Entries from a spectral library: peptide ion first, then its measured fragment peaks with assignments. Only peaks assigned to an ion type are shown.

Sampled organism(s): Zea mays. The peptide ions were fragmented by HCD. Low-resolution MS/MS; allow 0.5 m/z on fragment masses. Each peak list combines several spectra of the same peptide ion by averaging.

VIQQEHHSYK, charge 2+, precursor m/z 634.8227
mass=129.17 | intensity=0.354 | ann=y1-H2O
mass=147.10 | intensity=0.361 | ann=y1
mass=185.17 | intensity=1.000 | ann=a2
mass=213.22 | intensity=0.281 | ann=b2
mass=310.27 | intensity=0.139 | ann=y2
mass=341.29 | intensity=0.139 | ann=b3
mass=397.22 | intensity=0.347 | ann=y3
mass=441.26 | intensity=0.125 | ann=a4
mass=516.27 | intensity=0.156 | ann=y4-H2O
mass=528.91 | intensity=0.291 | ann=y8++
mass=534.32 | intensity=0.495 | ann=y4
mass=535.38 | intensity=0.119 | ann=y4 isotope
mass=585.47 | intensity=0.623 | ann=y9++
mass=625.84 | intensity=0.102 | ann=precursor-H2O++
mass=671.41 | intensity=0.310 | ann=y5
mass=672.47 | intensity=0.133 | ann=y5 isotope
mass=735.43 | intensity=0.112 | ann=b6
mass=782.40 | intensity=0.136 | ann=y6-H2O
mass=800.46 | intensity=0.251 | ann=y6
mass=928.47 | intensity=0.452 | ann=y7
mass=1039.50 | intensity=0.539 | ann=y8-NH3
mass=1040.56 | intensity=0.214 | ann=y8-NH3 isotope
mass=1056.51 | intensity=0.441 | ann=y8
mass=1057.50 | intensity=0.193 | ann=y8 isotope
Certainty: 99%

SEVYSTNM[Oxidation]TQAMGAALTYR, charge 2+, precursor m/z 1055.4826
mass=316.19 | intensity=0.570 | ann=b3
mass=439.32 | intensity=0.554 | ann=y3
mass=479.39 | intensity=0.165 | ann=b4
mass=552.39 | intensity=0.394 | ann=y4
mass=553.45 | intensity=0.110 | ann=y4 isotope
mass=623.39 | intensity=0.442 | ann=y5
mass=694.50 | intensity=0.151 | ann=y6
mass=751.53 | intensity=1.000 | ann=y7
mass=752.48 | intensity=0.310 | ann=y7 isotope
mass=882.52 | intensity=0.812 | ann=y8
mass=953.62 | intensity=0.829 | ann=y9
mass=1081.64 | intensity=0.516 | ann=y10
mass=1082.62 | intensity=0.289 | ann=y10 isotope
mass=1182.68 | intensity=0.718 | ann=y11
mass=1183.65 | intensity=0.373 | ann=y11 isotope
mass=1443.73 | intensity=0.279 | ann=y13
mass=1444.79 | intensity=0.166 | ann=y13 isotope
mass=1544.87 | intensity=0.132 | ann=y14
mass=1631.85 | intensity=0.214 | ann=y15
Certainty: 99%

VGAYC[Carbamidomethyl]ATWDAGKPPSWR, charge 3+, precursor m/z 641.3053
mass=363.27 | intensity=0.287 | ann=a4
mass=448.31 | intensity=0.104 | ann=y3
mass=625.42 | intensity=0.297 | ann=y5-NH3
mass=651.08 | intensity=0.681 | ann=y11++
mass=827.57 | intensity=0.819 | ann=y7
mass=848.14 | intensity=0.644 | ann=y14++
mass=898.59 | intensity=0.998 | ann=y8
mass=912.22 | intensity=1.000 | ann=y16++
mass=1013.59 | intensity=0.908 | ann=y9
mass=1014.58 | intensity=0.412 | ann=y9 isotope
mass=1199.67 | intensity=0.505 | ann=y10
mass=1200.67 | intensity=0.271 | ann=y10 isotope
mass=1300.70 | intensity=0.358 | ann=y11
mass=1371.76 | intensity=0.226 | ann=y12
mass=1372.78 | intensity=0.130 | ann=y12 isotope
Certainty: 99%

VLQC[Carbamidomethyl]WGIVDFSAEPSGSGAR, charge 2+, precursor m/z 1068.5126
mass=159.25 | intensity=0.175 | ann=immonium W
mass=175.15 | intensity=0.294 | ann=y1
mass=185.16 | intensity=0.339 | ann=a2
mass=213.10 | intensity=0.179 | ann=b2
mass=228.23 | intensity=0.144 | ann=y2-H2O
mass=313.26 | intensity=0.182 | ann=a3
mass=341.21 | intensity=0.199 | ann=b3
mass=447.21 | intensity=0.162 | ann=y5
mass=501.30 | intensity=0.167 | ann=b4
mass=631.39 | intensity=1.000 | ann=y7
mass=632.35 | intensity=0.242 | ann=y7 isotope
mass=727.54 | intensity=0.247 | ann=b6-NH3
mass=760.53 | intensity=0.235 | ann=y8
mass=831.60 | intensity=0.239 | ann=y9
mass=918.49 | intensity=0.415 | ann=y10
mass=919.63 | intensity=0.206 | ann=y10 isotope
mass=1059.85 | intensity=0.176 | ann=precursor-H2O++
mass=1065.61 | intensity=0.701 | ann=y11
mass=1180.65 | intensity=0.608 | ann=y12
mass=1181.64 | intensity=0.226 | ann=y12 isotope
mass=1279.66 | intensity=0.720 | ann=y13
mass=1280.64 | intensity=0.368 | ann=y13 isotope
mass=1358.84 | intensity=0.215 | ann=b12-H2O
mass=1392.75 | intensity=0.223 | ann=y14
mass=1449.79 | intensity=0.692 | ann=y15
mass=1450.80 | intensity=0.274 | ann=y15 isotope
mass=1635.95 | intensity=0.289 | ann=y16
mass=1636.91 | intensity=0.179 | ann=y16 isotope
Certainty: 99%

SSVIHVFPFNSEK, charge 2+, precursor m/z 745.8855
mass=147.13 | intensity=0.203 | ann=a2 or y1
mass=175.24 | intensity=0.221 | ann=b2
mass=256.18 | intensity=0.603 | ann=b3-H2O
mass=274.15 | intensity=0.210 | ann=b3
mass=359.27 | intensity=0.234 | ann=a4
mass=363.20 | intensity=0.219 | ann=y3
mass=387.24 | intensity=0.112 | ann=b4
mass=477.26 | intensity=0.186 | ann=y4
mass=496.36 | intensity=0.239 | ann=a5
mass=506.40 | intensity=0.229 | ann=b5-H2O
mass=524.39 | intensity=0.497 | ann=b5
mass=553.03 | intensity=0.470 | ann=y9++
mass=595.42 | intensity=0.103 | ann=a6
mass=609.47 | intensity=0.124 | ann=y10++
mass=623.43 | intensity=0.390 | ann=b6
mass=624.35 | intensity=0.196 | ann=y5
mass=703.38 | intensity=0.142 | ann=y6-H2O
mass=721.47 | intensity=1.000 | ann=y6
mass=722.46 | intensity=0.264 | ann=y6 isotope
mass=770.53 | intensity=0.324 | ann=b7
mass=851.49 | intensity=0.146 | ann=y7-NH3
mass=867.62 | intensity=0.126 | ann=b8
mass=868.51 | intensity=0.964 | ann=y7
mass=869.50 | intensity=0.338 | ann=y7 isotope
mass=967.56 | intensity=0.562 | ann=y8
mass=968.63 | intensity=0.138 | ann=y8 isotope
mass=1104.63 | intensity=0.564 | ann=y9
mass=1105.65 | intensity=0.276 | ann=y9 isotope
mass=1217.74 | intensity=0.110 | ann=y10
Certainty: 99%